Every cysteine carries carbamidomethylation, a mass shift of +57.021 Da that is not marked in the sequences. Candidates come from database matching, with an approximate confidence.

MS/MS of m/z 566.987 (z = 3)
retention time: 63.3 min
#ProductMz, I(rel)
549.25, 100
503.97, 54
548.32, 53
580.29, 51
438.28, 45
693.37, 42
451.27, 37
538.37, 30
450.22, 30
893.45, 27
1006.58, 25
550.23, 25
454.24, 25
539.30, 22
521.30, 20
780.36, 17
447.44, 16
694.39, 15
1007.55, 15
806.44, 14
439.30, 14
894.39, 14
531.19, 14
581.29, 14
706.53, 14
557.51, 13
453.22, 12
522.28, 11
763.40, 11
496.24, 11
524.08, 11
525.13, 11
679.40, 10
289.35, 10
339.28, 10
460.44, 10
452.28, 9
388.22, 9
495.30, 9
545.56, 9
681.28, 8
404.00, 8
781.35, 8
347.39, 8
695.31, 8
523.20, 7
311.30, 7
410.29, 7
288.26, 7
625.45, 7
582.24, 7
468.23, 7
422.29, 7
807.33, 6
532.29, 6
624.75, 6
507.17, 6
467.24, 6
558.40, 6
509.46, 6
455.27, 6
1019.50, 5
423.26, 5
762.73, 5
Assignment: FYAAEVVLILEYLR
Probability: 99%
Next best: none close
Mods: none; Calculated mass: 1697.9392 Da; Bond coverage: 10 of 13; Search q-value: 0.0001; Species: Chlamydomonas reinhardtii; Observed mass: 1697.939 Da; Order taken from the database: F1-A4
Labelled peaks: 288.26 y2, 347.39 y5++, 438.28 b8-H2O++, 447.44 b8++, 451.27 y3, 452.28 y3 isotope, 453.22 b4, 460.44 y7++, 503.97 b9++, 580.29 y4, 581.29 y4 isotope, 582.24 b5, 624.75 b11++, 681.28 b6, 693.37 y5, 694.39 y5 isotope, 706.53 b12++, 763.40 b13++, 780.36 b7, 781.35 b7 isotope, 806.44 y6, 807.33 y6 isotope, 893.45 b8, 894.39 b8 isotope, 1006.58 b9, 1007.55 b9 isotope

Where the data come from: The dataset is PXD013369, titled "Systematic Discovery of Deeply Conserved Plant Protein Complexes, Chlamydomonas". Derived from Chlamydomonas reinhardtii. Sample conditions: run type: fraction series; material: whole cells; fraction: 50. Protein digestion was performed with trypsin. The technique used to fragment the peptides was CID. Expect fragment mass errors of up to 0.5 m/z.